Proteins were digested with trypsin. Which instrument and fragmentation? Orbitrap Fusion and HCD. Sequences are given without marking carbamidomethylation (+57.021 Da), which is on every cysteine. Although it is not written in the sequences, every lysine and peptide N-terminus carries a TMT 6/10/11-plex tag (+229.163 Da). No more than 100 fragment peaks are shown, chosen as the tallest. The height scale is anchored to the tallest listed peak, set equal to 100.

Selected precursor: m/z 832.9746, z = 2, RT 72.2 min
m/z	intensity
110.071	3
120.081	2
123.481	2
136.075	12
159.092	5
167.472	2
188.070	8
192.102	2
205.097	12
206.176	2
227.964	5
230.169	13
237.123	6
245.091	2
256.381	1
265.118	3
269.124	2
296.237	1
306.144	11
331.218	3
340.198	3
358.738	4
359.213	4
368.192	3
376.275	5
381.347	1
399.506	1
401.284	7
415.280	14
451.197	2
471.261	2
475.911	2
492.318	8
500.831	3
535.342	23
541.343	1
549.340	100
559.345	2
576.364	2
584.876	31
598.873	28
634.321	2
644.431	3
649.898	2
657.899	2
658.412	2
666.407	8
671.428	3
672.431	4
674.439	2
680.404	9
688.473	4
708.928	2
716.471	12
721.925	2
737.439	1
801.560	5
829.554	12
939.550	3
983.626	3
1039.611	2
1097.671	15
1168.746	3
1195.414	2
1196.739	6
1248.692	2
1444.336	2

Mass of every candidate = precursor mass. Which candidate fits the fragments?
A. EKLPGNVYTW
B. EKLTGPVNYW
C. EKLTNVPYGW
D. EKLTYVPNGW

A
The matched b and y ions number 12 for A, 4 for B, 4 for C and 4 for D.

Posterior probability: 0.99
Assigned peaks: 205.10 = y(1), 306.14 = y(2), 359.21 = b(1), 716.47 = b(2), 829.55 = b(3), 983.63 = b(5), 492.32 = b(5)^2+, 1097.67 = b(6), 549.34 = b(6)^2+, 1196.74 = b(7), 598.87 = b(7)^2+, 680.40 = b(8)^2+, 451.20 = y(3)-H2O, 721.93 = b(9)-H2O^2+, 331.22 = a(1), 688.47 = a(2), 801.56 = a(3), 1168.75 = a(7), 237.12 = int YT-CO, 265.12 = int YT, 269.12 = int PGN, 368.19 = int PGNV, 136.08 = immonium Y, 159.09 = immonium W, 230.17 = cleaved tag